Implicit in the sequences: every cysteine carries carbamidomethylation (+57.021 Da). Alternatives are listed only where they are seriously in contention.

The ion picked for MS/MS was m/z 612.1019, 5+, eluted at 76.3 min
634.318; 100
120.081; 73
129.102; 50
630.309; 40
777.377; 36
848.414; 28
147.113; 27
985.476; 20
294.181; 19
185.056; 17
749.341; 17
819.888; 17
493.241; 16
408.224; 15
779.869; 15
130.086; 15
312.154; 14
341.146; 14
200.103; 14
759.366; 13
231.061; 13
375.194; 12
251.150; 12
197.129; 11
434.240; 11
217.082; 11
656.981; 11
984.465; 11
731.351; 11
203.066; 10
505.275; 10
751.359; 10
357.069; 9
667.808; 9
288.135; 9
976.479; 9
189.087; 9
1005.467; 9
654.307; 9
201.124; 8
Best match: DDLKGTFAQLSELHCDKLHVDPENFK (confidence 0.99)
Mass error: +0.7 ppm
Explained intensity: 83%
Bonds covered: 14 of 25
Neutral mass: 3055.473 Da
Ions assigned:
120.08,Imm-F
129.10,y1-H2O
130.09,y1-NH3
147.11,y1
189.09,internal SE-CO
200.10,internal AQ
201.12,internal LS
203.07,a2
217.08,internal SE
231.06,b2
251.15,internal LH
294.18,y2
312.15,internal VDP
341.15,internal PEN
408.22,y3
434.24,internal KGTF
493.24,y8^2
630.31,b6
634.32,y5
749.34,y6
751.36,y12^2
759.37,b7-H2O
777.38,b7
819.89,y13^2
848.41,b8
976.48,b9
984.47,y16^2
985.48,y8

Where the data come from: The sample was prepared from Homo sapiens. Sample conditions: clinical group: histologically normal; time: fetal; material: liver; extract: basic reversed-phase peptide fractionation; method: basic reversed-phase fractionation, LTQ Orbitrap Elite; fraction: 22. The peptide ions were fragmented by HCD.